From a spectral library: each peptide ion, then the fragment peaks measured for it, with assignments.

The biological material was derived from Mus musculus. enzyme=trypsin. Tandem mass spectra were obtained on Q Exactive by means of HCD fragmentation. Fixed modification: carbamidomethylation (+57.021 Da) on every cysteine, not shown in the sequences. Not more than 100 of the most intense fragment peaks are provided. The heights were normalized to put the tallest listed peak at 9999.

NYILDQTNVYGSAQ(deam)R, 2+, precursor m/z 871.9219
* [250.118] 9999 "a(2)"
* [391.196] 7367 "b(3)"
* [278.112] 6454 "b(2)"
* [1239.563] 5605 "y(11)"
* [1352.636] 4416 "y(12)"
* [682.316] 3584 "y(6)"
* [1124.528] 3281 "y(10)"
* [136.075] 3000 "immonium Y"
* [175.118] 2959 "y(1)"
* [996.474] 2544 "y(9)"
* [302.869] 2356
* [519.252] 2302 "y(5)"
* [895.426] 1866 "y(8)"
* [226.117] 1833
* [687.886] 1644
* [302.890] 1494
* [781.384] 1216 "y(7)"
* [687.943] 1133
* [1107.503] 1083 "y(10)-NH3"
* [363.200] 1020 "a(3)"
* [1594.582] 1019
* [146.060] 994
* [526.607] 914
* [1338.727] 903
* [1443.795] 901
* [1362.614] 898
* [215.138] 889
* [373.186] 878 "b(3)-H2O"
* [521.930] 862
* [659.654] 834
* [132.636] 797
* [1338.925] 793
* [255.169] 770
* [147.296] 768
* [1250.285] 767
* [294.740] 767
* [167.251] 727
Probability correct: 95%

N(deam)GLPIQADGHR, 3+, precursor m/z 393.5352
* [86.097] 9999 "immonium L/I"
* [183.149] 5234 "int. LP-CO"
* [683.321] 3112 "y(6)"
* [369.199] 3061 "y(3)"
* [84.081] 2279
* [175.119] 2121 "y(1)"
* [555.263] 2024 "y(5)"
* [308.054] 1763
* [84.045] 1669 "immonium Q-NH3"
* [129.102] 1543
* [302.875] 1274
* [136.075] 1272
* [211.144] 1219 "int. LP"
* [128.107] 1198
* [258.145] 1120 "a(3)"
* [101.071] 1091 "immonium Q"
* [329.193] 1077
* [666.295] 1028 "y(6)-NH3"
* [110.071] 997 "immonium H"
* [484.226] 983 "y(4)"
* [796.404] 977 "y(7)"
* [147.112] 970
* [375.162] 881
* [240.134] 853
* [173.055] 784 "b(2)"
* [333.159] 768 "y(6)-H2O²⁺"
* [326.066] 701
* [145.061] 651 "a(2)"
* [447.232] 651 "y(8)²⁺"
* [333.651] 646 "y(6)-NH3²⁺"
* [130.086] 625
* [686.364] 600
* [339.202] 578 "int. PIQ"
* [120.081] 520
* [88.040] 483 "a(1)"
* [173.092] 461
* [115.087] 456
* [291.120] 446
* [241.118] 410
* [296.681] 394
* [107.049] 382
* [298.491] 381 "y(8)³⁺"
* [383.192] 374 "b(4)"
* [127.050] 368
* [185.103] 357 "y(3)²⁺"
* [468.203] 352
* [263.091] 349
* [112.087] 349 "immonium R-NH3"
* [172.133] 347
* [665.309] 347 "y(6)-H2O"
* [129.066] 336
* [113.071] 335
* [438.718] 332 "y(8)-NH3²⁺"
* [560.343] 316
* [199.143] 314
* [165.100] 300
* [242.150] 299 "int. IQ"
* [613.365] 299
* [232.140] 290
* [102.055] 279
* [85.040] 277
* [501.273] 276
* [273.433] 274
* [468.281] 268
* [398.707] 265 "y(7)²⁺"
* [581.285] 260
* [324.647] 260
* [158.092] 258 "y(1)-NH3"
* [384.187] 250
* [155.081] 245
* [131.118] 245
* [228.170] 244
* [134.045] 244
* [213.123] 242
* [999.129] 234
* [286.138] 233 "b(3)"
* [264.873] 232
* [185.165] 230
* [128.034] 229
* [388.232] 228
* [641.572] 223
* [317.158] 222
* [169.133] 221
* [185.055] 220
* [699.877] 220
* [249.807] 218
* [300.081] 218
* [84.517] 217
* [113.961] 214
* [302.074] 212
* [310.113] 211 "int. DGH"
* [677.758] 211
* [104.107] 209
* [316.443] 207
* [111.665] 206
* [87.055] 204
* [130.065] 204
* [171.112] 203 "int. GL"
* [165.870] 188
* [199.134] 188
Probability correct: 98%

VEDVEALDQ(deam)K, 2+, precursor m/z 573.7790
* [201.122] 9999 "a(2)"
* [344.144] 5302 "b(3)"
* [229.117] 4592 "b(2)"
* [129.102] 4367 "y(1)-H2O"
* [86.097] 3984 "immonium L/I"
* [918.439] 3708 "y(8)"
* [102.055] 3125 "immonium E"
* [391.181] 2820 "y(3)"
* [276.155] 2798 "y(2)"
* [704.344] 2754 "y(6)"
* [84.081] 2646 "immonium K-NH3"
* [565.308] 2641
* [175.118] 2398
* [258.144] 2265 "y(2)-H2O"
* [187.107] 2204
* [245.076] 2027
* [84.045] 2013 "immonium E-H2O"
* [680.333] 1902
* [466.240] 1880
* [297.683] 1764
* [147.112] 1747 "y(1)"
* [136.075] 1716
* [504.264] 1683 "y(4)"
* [415.181] 1678 "int. DVEA"
* [874.413] 1521
* [215.102] 1471
* [246.123] 1432
* [1047.482] 1417 "y(9)"
* [227.102] 1362
* [141.102] 1346
* [803.413] 1345 "y(7)"
* [809.376] 1311
* [159.091] 1240
* [338.182] 1113
* [183.112] 1034
* [130.086] 929 "y(1)-NH3"
* [169.097] 917
* [300.154] 897 "int. VEA"
* [429.196] 895 "int. EALD"
* [326.170] 848
* [302.880] 843
* [158.092] 839
* [326.134] 760 "b(3)-H2O"
* [227.065] 745
* [1011.437] 735
* [924.405] 711
* [157.060] 704
* [110.071] 671
* [217.081] 662
* [274.117] 638
* [201.086] 636
* [686.332] 629 "y(6)-H2O"
* [187.086] 604
* [449.213] 598
* [297.191] 590
* [132.080] 588
* [1098.465] 574
* [199.106] 560
* [631.333] 542
* [240.134] 538
* [601.374] 536
* [760.373] 533
* [200.138] 532
* [600.372] 529
* [115.050] 529
* [101.071] 524
* [284.123] 511
* [87.055] 507
* [120.081] 500
* [129.065] 500
* [1029.475] 492 "y(9)-H2O"
* [244.128] 479
* [523.286] 478
* [341.199] 466
* [215.138] 464
* [130.065] 458
* [415.216] 449
* [411.186] 448
* [185.128] 443
* [298.139] 442
* [203.066] 435
* [530.280] 432
* [88.039] 428 "immonium D"
* [791.367] 426
* [185.055] 417
* [455.176] 415
* [115.086] 408
* [202.082] 408
* [230.076] 407
* [199.071] 404
* [857.387] 387
* [373.171] 384 "y(3)-H2O"
* [510.229] 384
* [321.155] 381
* [311.680] 363
* [360.102] 358
* [528.267] 355
* [156.101] 349
* [112.087] 340
* [171.112] 336
Probability correct: 99%

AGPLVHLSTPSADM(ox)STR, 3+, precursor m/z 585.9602
* [175.118] 9999 "y(1)"
* [683.309] 8490
* [129.102] 7519
* [136.075] 6952
* [696.297] 6806 "y(6)"
* [783.328] 6723 "y(7)"
* [205.818] 6274
* [251.102] 5854
* [816.380] 5629 "y(8)-CH4SO"
* [440.694] 5190 "y(8)²⁺"
* [446.235] 4719 "y(4)-CH4SO"
* [719.329] 4545 "y(7)-CH4SO"
* [575.327] 4499 "b(6)"
* [880.379] 4355 "y(8)"
* [205.806] 3872
* [745.417] 3864
* [625.260] 3730 "y(5)"
* [147.112] 3684
* [510.234] 3554 "y(4)"
* [596.277] 3518
* [561.261] 3515 "y(5)-CH4SO"
* [173.128] 3340
* [201.086] 3320
* [858.490] 3288
* [130.086] 3235
* [632.290] 2978
* [251.149] 2678
* [183.149] 2624
* [211.143] 2544
* [959.471] 2536
* [363.197] 2502 "y(3)"
* [185.091] 2446
* [715.370] 2430
* [591.244] 2303
* [237.134] 2245
* [447.270] 2239 "int. PLVH"
* [173.091] 2237
* [350.218] 2168 "int. LVH"
* [931.475] 2152
* [228.133] 2134
* [795.433] 2088
* [158.092] 2041 "y(1)-NH3"
* [688.411] 2035 "b(7)"
* [765.378] 2035
* [157.097] 1997
* [798.402] 1957
* [201.122] 1828
* [155.081] 1793
* [171.076] 1793
* [617.375] 1792
* [797.415] 1712
* [129.065] 1688 "b(2)"
* [315.191] 1684
* [226.117] 1680 "b(3)"
* [876.491] 1662 "b(9)"
* [652.412] 1654
* [649.341] 1636
* [408.693] 1631 "y(8)-CH4SO²⁺"
* [171.112] 1622
* [564.210] 1611
* [290.145] 1603
* [728.403] 1586
* [644.336] 1581
* [438.215] 1553
* [1068.459] 1548 "y(10)"
* [867.434] 1512
* [356.709] 1509
* [641.371] 1505
* [167.081] 1500
* [127.086] 1493
* [302.882] 1483
* [560.353] 1451 "int. PLVHL"
* [636.336] 1450
* [314.170] 1446
* [390.210] 1421
* [223.155] 1418
* [218.149] 1415
* [355.611] 1391
* [185.164] 1372
* [701.316] 1354
* [550.200] 1340
* [311.207] 1337
* [1004.461] 1335 "y(10)-CH4SO"
* [389.213] 1318
* [345.103] 1294
* [258.143] 1291
* [133.042] 1283
* [523.253] 1269
* [888.434] 1260
* [443.645] 1254
* [443.142] 1235
* [365.715] 1226
* [213.086] 1224
* [217.081] 1217
* [338.181] 1202 "int. HLS"
* [279.097] 1189
* [199.071] 1183
* [796.390] 1182
* [729.885] 1174
* [488.244] 1133
Probability correct: 99%

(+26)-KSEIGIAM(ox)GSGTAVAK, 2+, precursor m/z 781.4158
* [749.417] 9999 "p-CH4SO²⁺"
* [218.149] 5603 "y(2)"
* [155.117] 4917 "b(1)"
* [147.112] 3726 "y(1)"
* [129.102] 3663 "y(1)-H2O"
* [654.381] 3454 "b(6)"
* [908.448] 3162 "y(10)"
* [1014.556] 2972 "y(12)-CH4SO"
* [1078.559] 2945 "y(12)"
* [484.275] 2565 "b(4)"
* [844.451] 2531 "y(10)-CH4SO"
* [772.909] 2448
* [456.281] 2305 "a(4)"
* [317.218] 2193 "y(3)"
* [302.877] 2174
* [371.192] 2160 "b(3)"
* [578.785] 2087 "b(12)-H2O²⁺"
* [614.303] 2087 "b(13)-H2O²⁺"
* [740.902] 2024
* [130.086] 2010 "y(1)-NH3"
* [725.420] 1735 "b(7)"
* [690.375] 1703 "y(8)"
* [1245.611] 1684 "b(13)"
* [127.122] 1466 "a(1)"
* [138.054] 1330
* [587.791] 1274 "b(12)²⁺"
* [541.296] 1143 "b(5)"
* [626.385] 1107 "a(6)"
* [200.138] 1077 "y(2)-H2O"
* [740.408] 1014
* [242.149] 995 "b(2)"
* [110.096] 958
* [1191.632] 952 "y(13)"
* [546.785] 928
* [772.410] 915 "p-H2O²⁺"
* [1127.639] 896 "y(13)-CH4SO"
* [837.412] 875 "y(9)"
* [1407.709] 845 "y(15)"
* [175.118] 841
* [136.075] 819
* [1344.692] 763
* [516.265] 757
* [1181.616] 756 "b(13)-CH4SO"
* [353.181] 734 "b(3)-H2O"
* [687.259] 709
* [388.254] 698 "y(4)"
* [582.305] 693
* [224.138] 693 "b(2)-H2O"
* [569.779] 684
* [957.529] 679 "y(11)-CH4SO"
* [1320.678] 679 "y(14)"
* [1256.686] 649 "y(14)-CH4SO"
* [1280.683] 642 "b(14)-CH4SO"
* [243.096] 623
* [872.451] 614 "b(8)"
* [110.071] 587
* [564.786] 564
* [633.354] 558 "y(7)"
* [1227.594] 548 "b(13)-H2O"
* [850.400] 546
* [1046.451] 546
* [354.165] 529 "b(3)-NH3"
* [204.086] 522
* [605.794] 499
* [523.287] 492 "b(5)-H2O"
* [414.487] 491
* [1351.718] 489 "b(15)-CH4SO"
* [489.301] 483 "y(5)"
* [772.345] 483
* [225.122] 476 "b(2)-NH3"
* [592.283] 463
* [1343.715] 461 "y(15)-CH4SO"
* [168.064] 452
* [1263.483] 446
* [600.305] 439
* [215.139] 438
* [637.362] 436
* [157.097] 436
* [1247.048] 434
* [414.410] 433
* [573.793] 433
* [735.904] 418
* [472.276] 416 "y(5)-NH3"
* [746.306] 412
* [1071.494] 411
* [404.157] 405
* [115.087] 404
* [138.793] 403
* [850.874] 394
* [201.123] 392 "y(2)-NH3"
* [209.793] 392
* [466.262] 392 "b(4)-H2O"
* [1192.611] 390
* [120.080] 377
* [712.354] 371
* [253.242] 371
* [529.144] 369
* [390.848] 369
* [259.783] 367
* [481.519] 364
Probability correct: 90%